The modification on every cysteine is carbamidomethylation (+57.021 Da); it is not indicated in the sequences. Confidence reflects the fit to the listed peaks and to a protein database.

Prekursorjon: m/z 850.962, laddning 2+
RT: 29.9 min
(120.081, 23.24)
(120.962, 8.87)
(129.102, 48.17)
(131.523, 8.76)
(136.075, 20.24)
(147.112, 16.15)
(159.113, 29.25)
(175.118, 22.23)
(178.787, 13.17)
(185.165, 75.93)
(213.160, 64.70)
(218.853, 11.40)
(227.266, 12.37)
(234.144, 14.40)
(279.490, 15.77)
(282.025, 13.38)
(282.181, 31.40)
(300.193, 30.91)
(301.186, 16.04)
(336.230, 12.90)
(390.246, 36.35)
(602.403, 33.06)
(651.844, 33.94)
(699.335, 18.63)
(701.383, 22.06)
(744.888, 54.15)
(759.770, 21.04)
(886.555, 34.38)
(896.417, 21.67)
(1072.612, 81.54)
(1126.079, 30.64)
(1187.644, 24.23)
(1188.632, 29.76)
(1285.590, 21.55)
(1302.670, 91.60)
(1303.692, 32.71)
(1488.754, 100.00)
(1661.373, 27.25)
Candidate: VISVDDGEGNIVLSKR (confidence 0.99)
Formula: C72H125N21O26
Calculated monoisotopic mass: 1699.9105 Da
Backbone bonds with an ion: 9 of 15
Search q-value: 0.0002
Protein: S1 RNA binding domain protein (ANACAC_00921, B0MBX8)
Position in protein: 86-101
Organism: Anaerostipes caccae
Measured neutral mass: 1699.909 Da
Stretches of unproven order: V1-I2, G7-E8, G9-I11, V12-L13, S14-K15
Fragment ions:
(120.081, 23.24) = unassigned
(120.962, 8.87) = unassigned
(129.102, 48.17) = unassigned
(131.523, 8.76) = unassigned
(136.075, 20.24) = unassigned
(147.112, 16.15) = unassigned
(159.113, 29.25) = unassigned
(175.118, 22.23) = y1
(178.787, 13.17) = unassigned
(185.165, 75.93) = a2
(213.160, 64.70) = b2
(218.853, 11.40) = unassigned
(227.266, 12.37) = unassigned
(234.144, 14.40) = unassigned
(279.490, 15.77) = unassigned
(282.025, 13.38) = unassigned
(282.181, 31.40) = b3-H2O
(300.193, 30.91) = b3
(301.186, 16.04) = unassigned
(336.230, 12.90) = unassigned
(390.246, 36.35) = y3
(602.403, 33.06) = y5
(651.844, 33.94) = y12++
(699.335, 18.63) = unassigned
(701.383, 22.06) = y13++
(744.888, 54.15) = y14++
(759.770, 21.04) = unassigned
(886.555, 34.38) = y8
(896.417, 21.67) = unassigned
(1072.612, 81.54) = y10
(1126.079, 30.64) = unassigned
(1187.644, 24.23) = y11
(1188.632, 29.76) = unassigned
(1285.590, 21.55) = unassigned
(1302.670, 91.60) = y12
(1303.692, 32.71) = unassigned
(1488.754, 100.00) = y14
(1661.373, 27.25) = unassigned

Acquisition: The study's record names Anaerostipes caccae and Pseudoramibacter alactolyticus. Proteomics of the chain-elongating bacteria Pseudoramibacter alactolyticus and Anaerostipes caccae grown on lactate with added acetate. For P. alactolyticus, the effect of leaving out acetate on the soluble proteome was also tested by comparing cultures grown on lactate with and without acetate. Digestion: trypsin. Fragment spectra were generated by HCD and measured on Q Exactive.